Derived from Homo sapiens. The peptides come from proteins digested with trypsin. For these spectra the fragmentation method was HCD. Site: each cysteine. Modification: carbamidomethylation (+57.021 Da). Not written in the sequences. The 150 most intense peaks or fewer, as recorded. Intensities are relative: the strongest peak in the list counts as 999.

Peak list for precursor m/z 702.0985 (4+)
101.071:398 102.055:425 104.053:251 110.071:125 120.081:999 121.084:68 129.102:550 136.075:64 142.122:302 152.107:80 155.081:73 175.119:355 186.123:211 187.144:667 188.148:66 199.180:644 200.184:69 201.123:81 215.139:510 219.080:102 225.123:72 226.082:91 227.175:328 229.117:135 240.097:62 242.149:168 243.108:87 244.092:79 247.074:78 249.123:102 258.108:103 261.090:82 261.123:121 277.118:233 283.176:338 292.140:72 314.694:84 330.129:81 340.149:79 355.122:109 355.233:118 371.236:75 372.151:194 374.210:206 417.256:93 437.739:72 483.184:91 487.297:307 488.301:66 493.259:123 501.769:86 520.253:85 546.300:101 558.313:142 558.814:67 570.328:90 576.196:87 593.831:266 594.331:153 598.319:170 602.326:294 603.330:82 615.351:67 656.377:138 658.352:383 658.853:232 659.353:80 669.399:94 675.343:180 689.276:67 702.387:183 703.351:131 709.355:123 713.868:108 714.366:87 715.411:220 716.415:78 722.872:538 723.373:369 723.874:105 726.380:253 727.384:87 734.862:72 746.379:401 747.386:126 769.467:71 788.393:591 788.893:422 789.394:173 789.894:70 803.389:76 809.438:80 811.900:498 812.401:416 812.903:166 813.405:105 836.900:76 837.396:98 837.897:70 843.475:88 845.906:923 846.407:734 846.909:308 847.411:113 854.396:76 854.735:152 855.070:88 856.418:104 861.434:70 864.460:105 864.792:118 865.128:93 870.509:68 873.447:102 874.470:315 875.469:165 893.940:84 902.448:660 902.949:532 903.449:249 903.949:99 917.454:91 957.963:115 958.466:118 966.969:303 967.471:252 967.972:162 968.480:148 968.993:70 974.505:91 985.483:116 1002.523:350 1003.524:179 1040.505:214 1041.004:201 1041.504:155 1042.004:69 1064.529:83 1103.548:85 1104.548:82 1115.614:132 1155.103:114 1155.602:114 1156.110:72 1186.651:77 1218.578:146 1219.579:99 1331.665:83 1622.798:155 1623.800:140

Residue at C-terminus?
R, that is, arginine.

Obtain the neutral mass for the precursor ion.
Neutral mass = 4 × (m/z − 1.00728) = 2804.365 Da.

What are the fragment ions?
101.071 (Q immonium), 102.055 (E immonium), 104.053 (M immonium), 120.081 (F immonium), 121.084 (F immonium 13C), 175.119 (y1), 199.180 (a2), 200.184 (a2 13C), 201.123 (LD-CO internal), 219.080 (DM-CO internal), 226.082 (NE-H2O internal), 227.175 (b2), 229.117 (LD internal), 240.097 (EQ-H2O internal), 242.149 (LQ internal), 243.108 (QN internal), 244.092 (NE internal), 247.074 (DM internal), 249.123 (FE-CO internal), 258.108 (EQ internal), 261.090 (ME internal), 277.118 (FE internal), 330.129 (EEA internal), 355.233 (b3), 372.151 (QNE internal), 417.256 (y3), 437.739 (y7²⁺), 493.259 (y8-NH3²⁺), 501.769 (y8²⁺), 546.300 (y4), 558.313 (y9²⁺), 558.814 (y9²⁺ 13C), 570.328 (a5), 593.831 (y10²⁺), 594.331 (y10²⁺ 13C), 598.319 (b5), 658.352 (y11²⁺), 658.853 (y11²⁺ 13C), 659.353 (y11²⁺ 13C2), 675.343 (y5), 709.355 (b6-NH3), 713.868 (y12-H2O²⁺), 714.366 (y12-H2O²⁺ 13C), 722.872 (y12²⁺), 723.373 (y12²⁺ 13C), 723.874 (y12²⁺ 13C2), 726.380 (b6), 727.384 (b6 13C), 746.379 (y6), 747.386 (y6 13C), 788.393 (y13²⁺), 788.893 (y13²⁺ 13C), 789.394 (y13²⁺ 13C2), 789.894 (y13²⁺ 13C3), 836.900 (y14-H2O²⁺), 837.396 (y14-NH3²⁺), 837.897 (y14-NH3²⁺ 13C), 845.906 (y14²⁺), 846.407 (y14²⁺ 13C), 846.909 (y14²⁺ 13C2), 847.411 (y14²⁺ 13C3), 856.418 (b7-NH3), 873.447 (b7), 874.470 (y7), 875.469 (y7 13C), 893.940 (y15-NH3²⁺), 902.448 (y15²⁺), 902.949 (y15²⁺ 13C), 903.449 (y15²⁺ 13C2), 903.949 (y15²⁺ 13C3), 957.963 (y16-H2O²⁺), 958.466 (y16-H2O²⁺ 13C), 966.969 (y16²⁺), 967.471 (y16²⁺ 13C), 967.972 (y16²⁺ 13C2), 968.480 (y16²⁺ 13C3), 1002.523 (y8), 1003.524 (y8 13C), 1040.505 (y17²⁺), 1041.004 (y17²⁺ 13C), 1041.504 (y17²⁺ 13C2), 1042.004 (y17²⁺ 13C3), 1115.614 (y9), 1186.651 (y10)

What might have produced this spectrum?
LLQNEQFELDMEEAIQKAEENKR
Assignment confidence: 99%
Alternative assignments: none found

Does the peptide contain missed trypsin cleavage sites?
Yes: after K17 and K22 (2 in all).

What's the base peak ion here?
Identity of m/z 120.081: F immonium - the immonium ion of phenylalanine.

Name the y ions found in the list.
y1, y3, y4, y5, y6, y7, y8, y9, y10, y11, y12, y13, y14, y15, y16 and y17.

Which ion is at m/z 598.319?
Peak at m/z 598.319, assigned b5: the first 5 residues (LLQNE), charge 1+.